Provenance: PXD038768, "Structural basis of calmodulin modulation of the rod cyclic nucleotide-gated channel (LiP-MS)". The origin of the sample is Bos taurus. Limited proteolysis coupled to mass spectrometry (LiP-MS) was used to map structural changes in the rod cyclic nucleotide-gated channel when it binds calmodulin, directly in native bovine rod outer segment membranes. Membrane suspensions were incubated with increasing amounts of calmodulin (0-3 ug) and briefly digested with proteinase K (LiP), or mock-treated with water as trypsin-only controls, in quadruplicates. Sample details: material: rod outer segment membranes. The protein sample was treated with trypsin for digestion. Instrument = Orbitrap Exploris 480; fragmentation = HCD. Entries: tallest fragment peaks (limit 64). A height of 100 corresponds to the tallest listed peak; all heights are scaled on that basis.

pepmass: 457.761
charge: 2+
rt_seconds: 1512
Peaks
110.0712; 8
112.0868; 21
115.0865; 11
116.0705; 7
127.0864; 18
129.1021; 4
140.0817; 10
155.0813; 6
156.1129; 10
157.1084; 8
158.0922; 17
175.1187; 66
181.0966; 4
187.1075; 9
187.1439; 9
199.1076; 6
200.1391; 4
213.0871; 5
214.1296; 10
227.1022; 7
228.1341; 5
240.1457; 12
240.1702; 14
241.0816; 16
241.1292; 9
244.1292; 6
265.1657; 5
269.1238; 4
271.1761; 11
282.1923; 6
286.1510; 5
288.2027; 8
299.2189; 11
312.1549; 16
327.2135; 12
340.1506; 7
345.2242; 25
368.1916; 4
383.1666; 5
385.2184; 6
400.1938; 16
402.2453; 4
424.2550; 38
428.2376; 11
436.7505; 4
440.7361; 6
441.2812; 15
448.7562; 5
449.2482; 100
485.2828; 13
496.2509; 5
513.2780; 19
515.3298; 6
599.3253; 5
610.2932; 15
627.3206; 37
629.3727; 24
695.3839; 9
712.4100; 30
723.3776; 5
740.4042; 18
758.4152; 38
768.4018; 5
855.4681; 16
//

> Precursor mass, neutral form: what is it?
The value is 913.507 Da, the product of (m/z − 1.00728) and 2.

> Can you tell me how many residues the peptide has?
7 amino acid residues.

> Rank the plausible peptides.
RENINLR - 0.99

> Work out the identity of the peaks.
112.0868 imm R-NH3
157.1084 y1-H2O
158.0922 y1-NH3
175.1187 y1
200.1391 NI-CO internal
228.1341 NI internal
269.1238 b2-NH3
271.1761 y2-NH3
286.1510 b2
288.2027 y2
383.1666 b3-NH3
385.2184 y3-NH3
400.1938 b3
402.2453 y3
448.7562 precursor-H2O^2+
449.2482 precursor-NH3^2+
485.2828 a4
496.2509 b4-NH3
513.2780 b4
515.3298 y4
599.3253 a5
610.2932 b5-NH3
627.3206 b5
629.3727 y5
712.4100 a6
723.3776 b6-NH3
740.4042 b6
758.4152 y6

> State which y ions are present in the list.
y1, y2, y3, y4, y5 and y6.

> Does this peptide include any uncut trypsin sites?
1 skipped, after R1.